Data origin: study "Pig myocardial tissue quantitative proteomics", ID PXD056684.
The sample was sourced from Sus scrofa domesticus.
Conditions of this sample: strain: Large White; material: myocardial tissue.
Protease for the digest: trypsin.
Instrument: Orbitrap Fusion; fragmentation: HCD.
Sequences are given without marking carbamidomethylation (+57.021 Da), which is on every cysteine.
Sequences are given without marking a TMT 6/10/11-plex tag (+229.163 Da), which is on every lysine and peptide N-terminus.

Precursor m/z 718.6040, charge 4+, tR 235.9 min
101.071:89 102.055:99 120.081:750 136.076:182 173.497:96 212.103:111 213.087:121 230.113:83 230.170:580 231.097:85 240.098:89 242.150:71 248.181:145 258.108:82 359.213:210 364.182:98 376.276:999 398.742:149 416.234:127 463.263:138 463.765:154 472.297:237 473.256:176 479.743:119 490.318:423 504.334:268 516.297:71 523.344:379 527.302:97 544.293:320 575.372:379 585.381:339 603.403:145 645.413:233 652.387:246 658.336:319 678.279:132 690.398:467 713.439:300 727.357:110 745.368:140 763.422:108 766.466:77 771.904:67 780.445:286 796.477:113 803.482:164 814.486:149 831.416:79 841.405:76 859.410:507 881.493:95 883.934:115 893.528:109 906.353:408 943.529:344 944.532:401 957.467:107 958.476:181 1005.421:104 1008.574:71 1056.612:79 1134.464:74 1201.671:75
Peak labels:
immonium Q: 101.071
immonium E: 102.055
immonium F: 120.081
whole tag: 230.170
y1: 376.276
b2: 416.234
b3: 473.256
a4: 516.297
y2: 523.344
b4: 544.293
y3: 652.387
b5: 658.336
b6-H2O: 727.357
b6: 745.368
y4-NH3: 763.422
y4: 780.445
y11-H2O++: 831.416
b7-H2O: 841.405
b7: 859.410
y12++: 883.934
y5: 893.528
y13++: 957.467
b8: 958.476
Leading candidate: ADGANSNVFSMFEQTQIQEFK + a sodium ion in place of a proton (+21.982 Da) (site open)
Conf.: good
Source protein: MYL2 (MYL2, Q8MHY0)